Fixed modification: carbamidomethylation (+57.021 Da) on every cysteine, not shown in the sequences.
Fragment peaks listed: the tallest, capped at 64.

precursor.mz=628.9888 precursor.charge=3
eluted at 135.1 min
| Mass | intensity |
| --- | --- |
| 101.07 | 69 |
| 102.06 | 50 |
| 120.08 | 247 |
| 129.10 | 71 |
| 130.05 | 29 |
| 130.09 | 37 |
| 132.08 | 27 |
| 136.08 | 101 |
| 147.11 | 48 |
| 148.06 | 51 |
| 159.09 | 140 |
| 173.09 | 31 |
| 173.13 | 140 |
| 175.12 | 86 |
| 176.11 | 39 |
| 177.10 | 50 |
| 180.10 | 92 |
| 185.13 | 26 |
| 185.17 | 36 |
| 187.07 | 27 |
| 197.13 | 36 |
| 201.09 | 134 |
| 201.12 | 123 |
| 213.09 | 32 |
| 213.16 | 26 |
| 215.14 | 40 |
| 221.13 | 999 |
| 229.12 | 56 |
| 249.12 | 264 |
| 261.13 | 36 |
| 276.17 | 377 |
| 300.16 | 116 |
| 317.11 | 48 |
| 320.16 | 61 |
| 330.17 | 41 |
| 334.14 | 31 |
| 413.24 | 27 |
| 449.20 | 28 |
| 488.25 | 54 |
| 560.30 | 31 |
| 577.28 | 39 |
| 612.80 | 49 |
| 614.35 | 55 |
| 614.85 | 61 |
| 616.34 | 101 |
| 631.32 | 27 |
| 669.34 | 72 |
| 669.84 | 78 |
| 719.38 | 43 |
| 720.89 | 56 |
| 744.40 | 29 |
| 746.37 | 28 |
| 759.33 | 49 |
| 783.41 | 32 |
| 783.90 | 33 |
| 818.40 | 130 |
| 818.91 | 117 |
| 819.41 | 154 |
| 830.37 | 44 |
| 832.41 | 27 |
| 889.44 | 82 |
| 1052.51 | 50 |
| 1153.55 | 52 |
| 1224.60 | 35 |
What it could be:
1. TFAEVLATYGTDKPDTR 0.99
Chemical formula: C83H129N21O29 | Calculated monoisotopic mass: 1883.9265 Da | Source protein: Aspartate--tRNA ligase, mitochondrial (DARS2, Q6PI48) | Position in protein: 320-336 | Residues whose order the peaks leave open: T1-F2, G10-D12, P14-D15
Matched peaks: 102.06 is imm E, 120.08 is imm F, 136.08 is imm Y, 173.09 is int AT, 175.12 is y1, 185.13 is int LA, 185.17 is int VL-CO, 201.09 is int AE, 201.12 is int EV-CO, 213.09 is int PD, 213.16 is int VL, 221.13 is a2, 229.12 is int EV, 249.12 is b2, 276.17 is y2, 300.16 is int AEV, 320.16 is b3, 413.24 is int AEVL, 449.20 is b4, 488.25 is y4, 577.28 is y10 2+, 612.80 is y11 2+, 616.34 is y5, 669.34 is y12 2+, 669.84 is y12 2+ iso1, 889.44 is y8, 1052.51 is y9, 1153.55 is y10, 1224.60 is y11

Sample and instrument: Source species: Homo sapiens. Recorded for this sample: material: colorectal tissue, microdissected cells (FFPE); clinical group: cancer. MS2 fragmentation method: HCD.